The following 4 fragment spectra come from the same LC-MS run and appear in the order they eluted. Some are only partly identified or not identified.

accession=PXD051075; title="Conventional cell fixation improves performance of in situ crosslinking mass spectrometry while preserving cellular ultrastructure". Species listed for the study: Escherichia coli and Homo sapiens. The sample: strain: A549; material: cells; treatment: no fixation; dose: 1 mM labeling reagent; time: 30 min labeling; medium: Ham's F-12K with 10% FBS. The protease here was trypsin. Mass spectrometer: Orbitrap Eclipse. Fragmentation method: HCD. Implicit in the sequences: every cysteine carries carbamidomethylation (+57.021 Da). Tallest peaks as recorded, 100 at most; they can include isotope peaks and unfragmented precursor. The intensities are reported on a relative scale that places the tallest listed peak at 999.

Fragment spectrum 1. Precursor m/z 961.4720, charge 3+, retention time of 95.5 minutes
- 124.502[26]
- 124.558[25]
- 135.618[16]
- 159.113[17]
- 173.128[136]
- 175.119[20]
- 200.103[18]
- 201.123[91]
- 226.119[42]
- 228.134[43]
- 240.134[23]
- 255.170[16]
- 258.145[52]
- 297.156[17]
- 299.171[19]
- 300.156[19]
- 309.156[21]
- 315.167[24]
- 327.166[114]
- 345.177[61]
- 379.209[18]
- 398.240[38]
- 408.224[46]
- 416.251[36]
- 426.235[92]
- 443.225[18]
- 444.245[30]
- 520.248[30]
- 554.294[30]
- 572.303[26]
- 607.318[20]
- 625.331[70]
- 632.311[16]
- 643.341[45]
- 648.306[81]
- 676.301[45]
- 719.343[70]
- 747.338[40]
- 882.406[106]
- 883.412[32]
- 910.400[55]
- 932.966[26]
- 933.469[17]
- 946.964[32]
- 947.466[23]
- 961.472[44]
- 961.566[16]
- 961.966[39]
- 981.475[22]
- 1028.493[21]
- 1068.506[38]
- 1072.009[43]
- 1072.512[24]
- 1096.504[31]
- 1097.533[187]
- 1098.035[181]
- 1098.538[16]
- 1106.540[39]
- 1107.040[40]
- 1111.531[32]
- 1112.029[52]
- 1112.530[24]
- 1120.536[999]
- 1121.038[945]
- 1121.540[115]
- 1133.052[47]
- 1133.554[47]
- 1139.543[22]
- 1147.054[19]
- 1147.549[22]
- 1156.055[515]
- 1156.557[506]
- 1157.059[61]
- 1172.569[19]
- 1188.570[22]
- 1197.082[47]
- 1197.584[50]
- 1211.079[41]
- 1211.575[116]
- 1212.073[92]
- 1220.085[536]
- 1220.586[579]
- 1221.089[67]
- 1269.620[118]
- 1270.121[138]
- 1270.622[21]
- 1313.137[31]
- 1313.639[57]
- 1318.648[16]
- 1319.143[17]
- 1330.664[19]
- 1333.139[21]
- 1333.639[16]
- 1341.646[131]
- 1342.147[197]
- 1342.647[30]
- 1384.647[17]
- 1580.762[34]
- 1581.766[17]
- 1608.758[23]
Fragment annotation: 173.128 (a2); 175.119 (y1); 200.103 (internal QA); 201.123 (b2); 228.134 (internal VQ); 240.134 (b3-H2O); 258.145 (b3); 297.156 (internal QAP); 299.171 (internal VQA); 315.167 (internal SVQ); 327.166 (b4-H2O); 345.177 (b4); 416.251 (a5); 426.235 (b5-H2O); 444.245 (b5); 520.248 (y6); 554.294 (b6-H2O); 572.303 (b6); 625.331 (b7-H2O); 643.341 (b7); 648.306 (y8); 719.343 (y9); 882.406 (y10); 883.412 (y10 M+1); 932.966 (y21^2); 933.469 (y21^2 M+1); 961.472 (prec^3); 981.475 (y11); 1068.506 (y12); 1072.009 (y23^2); 1072.512 (y23^2 M+1); 1111.531 (y24-H2O^2); 1112.029 (y24-NH3^2); 1112.530 (y24-NH3^2 M+1); 1120.536 (y24^2); 1121.038 (y24^2 M+1); 1121.540 (y24^2 M+2); 1139.543 (y13); 1147.054 (y25-H2O^2); 1147.549 (y25-H2O^2 M+1); 1156.055 (y25^2); 1156.557 (y25^2 M+1); 1157.059 (y25^2 M+2); 1211.079 (y26-H2O^2); 1211.575 (y26-NH3^2); 1212.073 (y26-NH3^2 M+1); 1220.085 (y26^2); 1220.586 (y26^2 M+1); 1221.089 (y26^2 M+2); 1269.620 (y27^2); 1270.121 (y27^2 M+1); 1270.622 (y27^2 M+2); 1313.137 (y28^2); 1313.639 (y28^2 M+1); 1333.139 (y29-NH3^2); 1333.639 (y29-NH3^2 M+1); 1341.646 (y29^2); 1342.147 (y29^2 M+1); 1342.647 (y29^2 M+2); 1384.647 (y16); 1580.762 (y18); 1581.766 (y18 M+1)
Best hit: SLGSVQAPS(fo)YGARPVSSAASVYAGAGGSGSR (50%) or SLGSVQAPSYGARPVS(fo)SAASVYAGAGGSGSR (15%) or SLGSVQAPSYGARPVSS(fo)AASVYAGAGGSGSR (15%) or SLGSVQAPSYGARPVSSAAS(fo)VYAGAGGSGSR (5%) or anything else (15%)

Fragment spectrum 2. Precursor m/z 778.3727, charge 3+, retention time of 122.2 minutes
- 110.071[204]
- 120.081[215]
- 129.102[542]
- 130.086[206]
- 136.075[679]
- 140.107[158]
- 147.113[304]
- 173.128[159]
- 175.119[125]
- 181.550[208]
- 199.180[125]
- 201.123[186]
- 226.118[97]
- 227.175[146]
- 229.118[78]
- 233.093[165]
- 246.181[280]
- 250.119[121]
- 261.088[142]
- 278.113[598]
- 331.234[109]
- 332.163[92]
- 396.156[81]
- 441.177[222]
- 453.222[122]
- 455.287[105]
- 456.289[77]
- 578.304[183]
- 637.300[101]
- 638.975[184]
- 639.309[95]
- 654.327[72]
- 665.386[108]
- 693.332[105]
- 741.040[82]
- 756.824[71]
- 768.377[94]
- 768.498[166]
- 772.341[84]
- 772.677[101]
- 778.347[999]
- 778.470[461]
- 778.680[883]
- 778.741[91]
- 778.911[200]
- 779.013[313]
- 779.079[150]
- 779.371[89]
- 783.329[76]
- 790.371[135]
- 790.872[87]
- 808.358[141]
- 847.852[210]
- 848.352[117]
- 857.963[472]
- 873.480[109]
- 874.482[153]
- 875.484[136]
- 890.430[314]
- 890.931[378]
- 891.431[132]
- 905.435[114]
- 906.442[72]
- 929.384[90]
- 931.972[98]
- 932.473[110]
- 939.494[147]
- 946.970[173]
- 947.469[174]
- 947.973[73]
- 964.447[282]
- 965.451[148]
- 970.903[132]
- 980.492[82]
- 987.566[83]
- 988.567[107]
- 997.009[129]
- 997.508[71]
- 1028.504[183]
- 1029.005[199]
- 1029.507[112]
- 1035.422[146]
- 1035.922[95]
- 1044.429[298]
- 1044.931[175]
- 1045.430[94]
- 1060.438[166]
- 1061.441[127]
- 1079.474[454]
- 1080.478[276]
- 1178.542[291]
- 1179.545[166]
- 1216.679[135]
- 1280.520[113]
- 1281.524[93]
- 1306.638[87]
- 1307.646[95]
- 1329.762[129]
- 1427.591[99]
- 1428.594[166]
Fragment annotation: 120.081 (immonium F); 136.075 (immonium Y); 175.119 (y1); 250.119 (a2); 261.088 (b2-NH3); 278.113 (b2); 441.177 (b3); 578.304 (y5); 693.332 (y6); 790.371 (y15^2); 790.872 (y15^2 M+1); 808.358 (y7); 890.430 (y17^2); 890.931 (y17^2 M+1); 891.431 (y17^2 M+2); 946.970 (y18^2); 947.469 (y18^2 M+1); 947.973 (y18^2 M+2); 964.447 (y9); 965.451 (y9 M+1); 1028.504 (y19^2); 1029.005 (y19^2 M+1); 1029.507 (y19^2 M+2); 1079.474 (y10); 1080.478 (y10 M+1); 1178.542 (y11); 1179.545 (y11 M+1); 1306.638 (y12); 1307.646 (y12 M+1)
Best hit: YNYLSLDSAKVN(deam)GVDDAANFR (99%)
Mass error: -0.4 ppm
Order taken from the database: Y1-N2, S5-L6, D7-A9, G13-V14, A17-F20

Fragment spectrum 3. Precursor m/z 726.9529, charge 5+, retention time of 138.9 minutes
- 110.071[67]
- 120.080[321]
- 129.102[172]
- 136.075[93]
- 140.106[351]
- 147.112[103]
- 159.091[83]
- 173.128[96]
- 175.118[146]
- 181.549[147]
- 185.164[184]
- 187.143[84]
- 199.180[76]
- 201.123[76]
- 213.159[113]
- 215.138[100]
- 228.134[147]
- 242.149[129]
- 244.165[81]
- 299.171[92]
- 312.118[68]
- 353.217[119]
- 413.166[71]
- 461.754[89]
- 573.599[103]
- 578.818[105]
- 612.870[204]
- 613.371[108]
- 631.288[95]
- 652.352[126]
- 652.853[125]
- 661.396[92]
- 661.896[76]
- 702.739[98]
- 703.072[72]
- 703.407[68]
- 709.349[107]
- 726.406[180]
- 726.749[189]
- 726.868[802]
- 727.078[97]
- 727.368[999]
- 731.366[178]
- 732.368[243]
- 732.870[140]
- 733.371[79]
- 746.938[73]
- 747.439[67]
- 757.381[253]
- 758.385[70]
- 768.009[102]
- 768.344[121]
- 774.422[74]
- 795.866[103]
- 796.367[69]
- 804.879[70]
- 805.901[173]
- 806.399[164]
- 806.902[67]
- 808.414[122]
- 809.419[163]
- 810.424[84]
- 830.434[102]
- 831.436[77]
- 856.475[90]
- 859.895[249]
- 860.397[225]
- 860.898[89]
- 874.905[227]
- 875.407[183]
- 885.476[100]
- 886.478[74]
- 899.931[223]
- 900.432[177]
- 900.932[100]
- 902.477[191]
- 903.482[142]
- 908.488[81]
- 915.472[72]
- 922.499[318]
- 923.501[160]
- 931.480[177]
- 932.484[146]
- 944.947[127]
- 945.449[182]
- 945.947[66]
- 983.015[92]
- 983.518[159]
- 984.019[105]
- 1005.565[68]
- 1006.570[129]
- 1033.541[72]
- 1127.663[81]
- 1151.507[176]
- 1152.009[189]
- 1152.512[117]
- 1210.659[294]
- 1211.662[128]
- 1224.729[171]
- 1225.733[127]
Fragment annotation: 110.071 (immonium H); 120.080 (immonium F); 159.091 (immonium W); 175.118 (y1); 299.171 (internal QIG); 573.599 (b14^3); 578.818 (y10^2); 631.288 (b10^2); 652.352 (y11^2); 652.853 (y11^2 M+1); 726.749 (prec^5); 732.368 (y12^2); 732.870 (y12^2 M+1); 733.371 (y12^2 M+2); 757.381 (y6); 758.385 (y6 M+1); 795.866 (b13^2); 796.367 (b13^2 M+1); 805.901 (y13^2); 806.399 (y13^2 M+1); 806.902 (y13^2 M+2); 859.895 (b14^2); 860.397 (b14^2 M+1); 860.898 (b14^2 M+2); 885.476 (y7); 886.478 (y7 M+1); 899.931 (y15^2); 900.432 (y15^2 M+1); 900.932 (y15^2 M+2); 944.947 (b16^2); 945.449 (b16^2 M+1); 945.947 (b16^2 M+2)
Best hit: K(prop)EGSTHNWQHITDQIGMFCFTGLKPEQVER via the M+1 peak (30%) or (prop)-KEGSTHNWQHITDQIGMFCFTGLKPEQVER via the M+1 peak (5%) or anything else (65%)

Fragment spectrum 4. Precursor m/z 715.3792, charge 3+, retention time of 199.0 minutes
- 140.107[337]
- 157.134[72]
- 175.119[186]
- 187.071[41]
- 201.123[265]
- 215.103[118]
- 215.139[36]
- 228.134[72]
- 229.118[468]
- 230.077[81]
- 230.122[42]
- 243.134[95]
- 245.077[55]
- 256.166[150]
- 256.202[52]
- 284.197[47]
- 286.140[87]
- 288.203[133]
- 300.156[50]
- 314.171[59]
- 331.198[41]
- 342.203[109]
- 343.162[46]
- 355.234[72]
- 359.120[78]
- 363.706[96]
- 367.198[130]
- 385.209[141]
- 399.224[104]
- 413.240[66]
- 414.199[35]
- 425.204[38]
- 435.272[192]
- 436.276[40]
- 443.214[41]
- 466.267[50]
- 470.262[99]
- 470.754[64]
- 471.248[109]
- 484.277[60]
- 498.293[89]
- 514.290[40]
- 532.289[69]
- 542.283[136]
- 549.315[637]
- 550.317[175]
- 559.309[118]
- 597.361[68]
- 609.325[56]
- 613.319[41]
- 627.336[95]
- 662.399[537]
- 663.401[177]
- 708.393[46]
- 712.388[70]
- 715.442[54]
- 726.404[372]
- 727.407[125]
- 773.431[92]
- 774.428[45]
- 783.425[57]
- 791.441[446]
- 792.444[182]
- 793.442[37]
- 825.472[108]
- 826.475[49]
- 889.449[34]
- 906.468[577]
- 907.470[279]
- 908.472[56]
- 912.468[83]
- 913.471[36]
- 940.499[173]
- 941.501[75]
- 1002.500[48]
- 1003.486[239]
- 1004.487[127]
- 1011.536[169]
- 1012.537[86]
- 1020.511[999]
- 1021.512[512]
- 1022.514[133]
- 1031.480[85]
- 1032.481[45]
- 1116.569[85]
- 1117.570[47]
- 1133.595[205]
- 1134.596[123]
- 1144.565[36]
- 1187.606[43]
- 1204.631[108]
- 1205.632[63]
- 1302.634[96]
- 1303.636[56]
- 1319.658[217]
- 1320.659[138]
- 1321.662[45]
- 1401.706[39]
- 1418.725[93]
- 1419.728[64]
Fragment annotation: 175.119 (y1); 187.071 (internal DA); 201.123 (a2); 215.103 (internal VD); 215.139 (internal EL-CO); 228.134 (internal LN); 229.118 (b2); 230.077 (internal ND); 230.122 (b2 M+1); 243.134 (internal EL); 245.077 (internal DE); 256.166 (internal AK(prop)); 256.202 (internal K(prop)V-CO); 284.197 (internal K(prop)V); 286.140 (internal VDA); 288.203 (y2); 300.156 (internal DAL); 314.171 (internal LEA); 342.203 (b3); 343.162 (internal LND); 355.234 (internal AK(prop)V); 359.120 (internal NDE); 363.706 (b6^2); 367.198 (internal EAK(prop)-H2O); 385.209 (internal EAK(prop)); 399.224 (internal K(prop)VD); 413.240 (b7^2); 414.199 (internal DALN); 435.272 (y3); 436.276 (y3 M+1); 443.214 (internal ELEA); 470.262 (internal AK(prop)VD); 470.754 (b8^2); 471.248 (b4); 484.277 (internal EAK(prop)V); 498.293 (internal LEAK(prop)); 514.290 (a5); 532.289 (y4-NH3); 542.283 (b5); 549.315 (y4); 550.317 (y4 M+1); 662.399 (y5); 663.401 (y5 M+1); 708.393 (b6-H2O); 726.404 (b6); 727.407 (b6 M+1); 773.431 (y6-H2O); 774.428 (y6-H2O M+1); 791.441 (y6); 792.444 (y6 M+1); 793.442 (y6 M+2); 825.472 (b7); 826.475 (b7 M+1); 889.449 (y7-NH3); 906.468 (y7); 907.470 (y7 M+1); 908.472 (y7 M+2); 940.499 (b8); 941.501 (b8 M+1); 1002.500 (y8-H2O); 1003.486 (y8-NH3); 1004.487 (y8-NH3 M+1); 1011.536 (b9); 1012.537 (b9 M+1); 1020.511 (y8); 1021.512 (y8 M+1); 1022.514 (y8 M+2); 1116.569 (y9-NH3); 1117.570 (y9-NH3 M+1); 1133.595 (y9); 1134.596 (y9 M+1); 1187.606 (y10-NH3); 1204.631 (y10); 1205.632 (y10 M+1); 1302.634 (y11-NH3); 1303.636 (y11-NH3 M+1); 1319.658 (y11); 1320.659 (y11 M+1); 1321.662 (y11 M+2); 1401.706 (y12-NH3); 1418.725 (y12); 1419.728 (y12 M+1)
Best hit: VELEAK(prop)VDALNDEINFLR (90%)
Mass error: -0.2 ppm
Order taken from the database: V1-E2